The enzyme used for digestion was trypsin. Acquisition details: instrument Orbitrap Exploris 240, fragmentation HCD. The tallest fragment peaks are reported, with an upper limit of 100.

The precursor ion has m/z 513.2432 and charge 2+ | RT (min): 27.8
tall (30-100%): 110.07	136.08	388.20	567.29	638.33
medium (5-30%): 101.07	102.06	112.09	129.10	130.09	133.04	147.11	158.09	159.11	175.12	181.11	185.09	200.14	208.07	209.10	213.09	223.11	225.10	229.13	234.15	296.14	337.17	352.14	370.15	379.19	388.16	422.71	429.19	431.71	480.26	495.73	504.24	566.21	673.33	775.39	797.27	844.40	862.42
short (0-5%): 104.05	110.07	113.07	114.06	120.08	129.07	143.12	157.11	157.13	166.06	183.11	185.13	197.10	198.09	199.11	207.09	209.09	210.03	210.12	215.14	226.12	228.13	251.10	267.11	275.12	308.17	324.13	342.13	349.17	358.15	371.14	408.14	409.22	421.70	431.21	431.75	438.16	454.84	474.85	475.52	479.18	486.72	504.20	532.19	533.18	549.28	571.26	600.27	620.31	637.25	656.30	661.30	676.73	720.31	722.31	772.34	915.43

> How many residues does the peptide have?
9 residues.

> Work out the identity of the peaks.
imm. H 110.07
imm. R-NH3 112.09
imm. F 120.08
imm. Y 136.08
y1-H2O 157.11
y1-NH3 158.09
y1 175.12
HA-CO internal 181.11
SH-CO internal 197.10
SH-H2O internal 207.09
HA internal 209.10
a2 223.11
SH internal 225.10
y2-NH3 229.13
b2 251.10
SHA internal 296.14
b3-H2O 370.15
y7-H2O(2+) 379.19
b3 388.16
y7(2+) 388.20
y8-H2O(2+) 422.71
y8(2+) 431.71
y4 480.26
prec-H2O(2+) 504.24
y5-H2O 549.28
y5 567.29
y6-H2O 620.31
y6 638.33
y7 775.39
y8 862.42

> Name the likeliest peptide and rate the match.
* YSHASSFAR: 0.99

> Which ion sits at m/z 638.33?
m/z 638.33 is y6: the last 6 residues (ASSFAR), charge 1+.

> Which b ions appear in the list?
b2 and b3.

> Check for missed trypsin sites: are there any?
None present.

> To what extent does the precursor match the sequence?
By calculation the m/z is 513.2436, which means an error of -0.8 ppm.